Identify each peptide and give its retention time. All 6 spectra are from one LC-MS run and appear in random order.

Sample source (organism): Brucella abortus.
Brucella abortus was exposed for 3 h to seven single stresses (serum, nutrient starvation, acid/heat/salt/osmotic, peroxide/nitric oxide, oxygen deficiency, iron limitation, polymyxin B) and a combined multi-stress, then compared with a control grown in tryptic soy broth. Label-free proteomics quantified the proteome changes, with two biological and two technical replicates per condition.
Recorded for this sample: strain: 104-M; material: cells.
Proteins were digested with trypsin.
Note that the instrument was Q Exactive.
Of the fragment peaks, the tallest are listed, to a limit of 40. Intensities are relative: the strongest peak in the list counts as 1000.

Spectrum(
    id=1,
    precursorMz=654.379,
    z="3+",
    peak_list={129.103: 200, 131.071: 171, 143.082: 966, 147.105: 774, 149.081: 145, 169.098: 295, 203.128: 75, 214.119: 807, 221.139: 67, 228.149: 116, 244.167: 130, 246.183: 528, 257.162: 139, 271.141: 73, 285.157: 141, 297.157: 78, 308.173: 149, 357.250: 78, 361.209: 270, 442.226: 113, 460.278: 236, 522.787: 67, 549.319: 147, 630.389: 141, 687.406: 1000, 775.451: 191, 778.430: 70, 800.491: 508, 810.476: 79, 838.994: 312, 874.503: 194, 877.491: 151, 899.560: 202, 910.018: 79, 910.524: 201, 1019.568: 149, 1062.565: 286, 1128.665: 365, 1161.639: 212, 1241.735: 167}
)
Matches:
#1 AAAAGAIGHITQVIGAVVDVK: 99%
What each peak is:
- y1-H2O+, 129.103
- b2+, 143.082
- b3+, 214.119
- y2+, 246.183
- a4+, 257.162
- internal-AAAG, 271.141
- b4+, 285.157
- internal-IGH, 308.173
- y3+, 361.209
- y4+, 460.278
- b12-H2O++, 522.787
- y6+, 630.389
- y7+, 687.406
- y8+, 800.491
- y16++, 810.476
- y17++, 838.994
- y18++, 874.503
- y9+, 899.560
- y19++, 910.018
- b12+, 1062.565
- y11+, 1128.665
- b13+, 1161.639
Recorded at 72.0 min

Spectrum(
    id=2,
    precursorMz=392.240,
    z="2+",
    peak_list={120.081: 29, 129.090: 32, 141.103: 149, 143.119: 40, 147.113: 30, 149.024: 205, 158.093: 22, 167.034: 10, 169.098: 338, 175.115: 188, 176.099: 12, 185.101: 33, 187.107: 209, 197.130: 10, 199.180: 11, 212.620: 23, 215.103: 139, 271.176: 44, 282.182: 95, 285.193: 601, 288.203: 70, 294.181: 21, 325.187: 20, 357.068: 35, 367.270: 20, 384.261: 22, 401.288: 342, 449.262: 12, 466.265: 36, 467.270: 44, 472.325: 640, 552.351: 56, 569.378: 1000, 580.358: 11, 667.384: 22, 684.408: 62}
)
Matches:
#1 VDPALLR: 99%
What each peak is:
- internal-PA-CO, 141.103
- y1-NH3+, 158.093
- internal-PA, 169.098
- a2+, 187.107
- b2+, 215.103
- y2-NH3+, 271.176
- internal-PAL, 282.182
- y5++, 285.193
- y2+, 288.203
- y3-NH3+, 384.261
- y3+, 401.288
- y4+, 472.325
- y5-NH3+, 552.351
- y5+, 569.378
- y6-NH3+, 667.384
- y6+, 684.408
Recorded at 35.0 min

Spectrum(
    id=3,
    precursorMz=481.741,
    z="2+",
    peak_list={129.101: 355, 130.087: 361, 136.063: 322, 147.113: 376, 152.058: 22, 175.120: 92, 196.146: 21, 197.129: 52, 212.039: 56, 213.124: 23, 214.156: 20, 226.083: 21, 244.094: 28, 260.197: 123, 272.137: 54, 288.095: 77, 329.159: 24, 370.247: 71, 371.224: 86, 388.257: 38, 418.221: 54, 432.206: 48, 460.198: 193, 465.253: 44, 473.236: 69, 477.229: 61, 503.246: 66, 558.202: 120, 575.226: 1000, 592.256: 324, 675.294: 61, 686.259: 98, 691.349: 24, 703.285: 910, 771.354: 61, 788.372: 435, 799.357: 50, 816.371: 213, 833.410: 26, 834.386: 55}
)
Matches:
#1 RDGMDQLK: 99%
What each peak is:
- y1-NH3+, 130.087
- y1+, 147.113
- internal-DQ, 244.094
- y2+, 260.197
- b2+, 272.137
- b3+, 329.159
- y3-H2O+, 370.247
- y3+, 388.257
- a4+, 432.206
- b4+, 460.198
- b5-NH3+, 558.202
- b5+, 575.226
- a6+, 675.294
- b6-NH3+, 686.259
- y6+, 691.349
- b6+, 703.285
- a7+, 788.372
- b7+, 816.371
Recorded at 17.4 min

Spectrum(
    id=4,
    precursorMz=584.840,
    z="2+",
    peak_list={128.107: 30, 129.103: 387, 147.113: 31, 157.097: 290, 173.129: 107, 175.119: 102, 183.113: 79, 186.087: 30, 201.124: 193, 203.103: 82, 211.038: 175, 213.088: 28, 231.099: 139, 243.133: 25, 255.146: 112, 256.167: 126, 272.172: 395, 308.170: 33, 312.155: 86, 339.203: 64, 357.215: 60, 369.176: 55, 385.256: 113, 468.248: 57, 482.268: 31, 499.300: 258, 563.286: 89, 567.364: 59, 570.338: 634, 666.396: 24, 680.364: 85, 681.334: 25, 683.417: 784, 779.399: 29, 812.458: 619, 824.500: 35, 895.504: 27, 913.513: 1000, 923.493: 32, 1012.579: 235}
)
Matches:
#1 GVVTELANIPR: 99%
What each peak is:
- a2+, 129.103
- b2+, 157.097
- internal-VT-CO, 173.129
- y1+, 175.119
- internal-VT-H2O, 183.113
- internal-AN, 186.087
- internal-VT, 201.124
- internal-TE-CO, 203.103
- internal-TE-H2O, 213.088
- internal-TE, 231.099
- internal-EL, 243.133
- y2-NH3+, 255.146
- b3+, 256.167
- y2+, 272.172
- b4-H2O+, 339.203
- b4+, 357.215
- y3+, 385.256
- b5-H2O+, 468.248
- y4+, 499.300
- y5+, 570.338
- y6-NH3+, 666.396
- y6+, 683.417
- y7+, 812.458
- y8-H2O+, 895.504
- y8+, 913.513
- y9+, 1012.579
Recorded at 51.7 min

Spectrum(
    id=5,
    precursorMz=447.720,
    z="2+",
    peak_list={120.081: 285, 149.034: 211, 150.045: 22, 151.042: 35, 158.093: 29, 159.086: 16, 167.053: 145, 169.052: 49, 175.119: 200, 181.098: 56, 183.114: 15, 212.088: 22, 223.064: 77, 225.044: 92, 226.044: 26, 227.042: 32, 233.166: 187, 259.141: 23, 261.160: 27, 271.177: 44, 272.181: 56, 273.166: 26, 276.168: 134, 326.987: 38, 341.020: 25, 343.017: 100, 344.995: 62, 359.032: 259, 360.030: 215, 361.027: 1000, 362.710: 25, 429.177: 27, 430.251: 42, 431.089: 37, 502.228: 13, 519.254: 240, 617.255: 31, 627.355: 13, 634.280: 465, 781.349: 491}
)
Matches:
#1 IFDNETR: 99%
What each peak is:
- Imm-F, 120.081
- y1-NH3+, 158.093
- y1+, 175.119
- a2+, 233.166
- y2-NH3+, 259.141
- b2+, 261.160
- y2+, 276.168
- y4-NH3+, 502.228
- y4+, 519.254
- y5-NH3+, 617.255
- y5+, 634.280
- y6+, 781.349
Recorded at 22.7 min

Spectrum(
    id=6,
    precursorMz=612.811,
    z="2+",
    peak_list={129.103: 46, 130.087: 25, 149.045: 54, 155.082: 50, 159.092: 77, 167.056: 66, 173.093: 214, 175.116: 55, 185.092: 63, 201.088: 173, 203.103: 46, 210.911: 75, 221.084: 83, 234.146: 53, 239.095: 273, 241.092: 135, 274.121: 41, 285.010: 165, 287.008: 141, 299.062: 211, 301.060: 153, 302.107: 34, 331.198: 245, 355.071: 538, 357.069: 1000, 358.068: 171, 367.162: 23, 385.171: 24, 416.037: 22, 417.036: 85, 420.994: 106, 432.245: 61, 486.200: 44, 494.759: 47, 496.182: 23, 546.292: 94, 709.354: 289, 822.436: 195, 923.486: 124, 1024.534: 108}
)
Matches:
#1 AETTLYNTPSK: 99%
What each peak is:
- y1-H2O+, 129.103
- y1-NH3+, 130.087
- a2+, 173.093
- b2+, 201.088
- y2+, 234.146
- y3+, 331.198
- b4-H2O+, 385.171
- y4+, 432.245
- y5+, 546.292
- y6+, 709.354
- y7+, 822.436
- y8+, 923.486
- y9+, 1024.534
Recorded at 25.2 min